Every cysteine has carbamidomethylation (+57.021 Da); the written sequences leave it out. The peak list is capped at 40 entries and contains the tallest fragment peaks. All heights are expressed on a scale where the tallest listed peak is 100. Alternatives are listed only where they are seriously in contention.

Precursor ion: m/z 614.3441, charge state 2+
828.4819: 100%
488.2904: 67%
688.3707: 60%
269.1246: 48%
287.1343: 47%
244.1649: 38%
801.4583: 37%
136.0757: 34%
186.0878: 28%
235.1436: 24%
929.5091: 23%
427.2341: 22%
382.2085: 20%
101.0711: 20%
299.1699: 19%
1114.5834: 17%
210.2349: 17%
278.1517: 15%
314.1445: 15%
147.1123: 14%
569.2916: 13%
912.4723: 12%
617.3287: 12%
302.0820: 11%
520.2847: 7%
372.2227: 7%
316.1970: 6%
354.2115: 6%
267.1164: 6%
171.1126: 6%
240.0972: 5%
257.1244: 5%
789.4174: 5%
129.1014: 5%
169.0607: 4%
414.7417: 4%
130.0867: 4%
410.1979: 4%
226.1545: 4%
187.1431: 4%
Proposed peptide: IGQQIAEPLMK
P(correct): 0.99
PTMs: none
Calculated monoisotopic mass: 1226.6693 Da
Precursor error: +3.5 ppm
Bond coverage: 9 of 10
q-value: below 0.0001
Neutral mass: 1226.674 Da
Order taken from the database: P8-L9
Peak identities:
- 101.07: imm(Q)
- 129.10: y1-H2O
- 130.09: y1-NH3
- 147.11: y1
- 171.11: b2
- 186.09: internal GQ
- 257.12: internal QQ
- 278.15: y2
- 299.17: b3
- 314.14: internal GQQ
- 410.20: b4-NH3
- 427.23: b4
- 488.29: y4
- 520.28: y9-H2O(2+)
- 617.33: y5
- 688.37: y6
- 801.46: y7
- 912.47: y8-NH3
- 929.51: y8
- 1114.58: y10

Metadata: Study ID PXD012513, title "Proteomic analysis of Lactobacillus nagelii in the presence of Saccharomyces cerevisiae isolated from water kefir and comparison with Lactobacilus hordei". Sample details: organism: Liquorilactobacillus hordei; strain: TMW 1.1822; material: whole culture cells; treatment: none (single culture); time: 10 hour; medium: water kefir medium. The proteins underwent trypsin digestion. Precursors were fragmented using HCD; instrument: Q Exactive HF.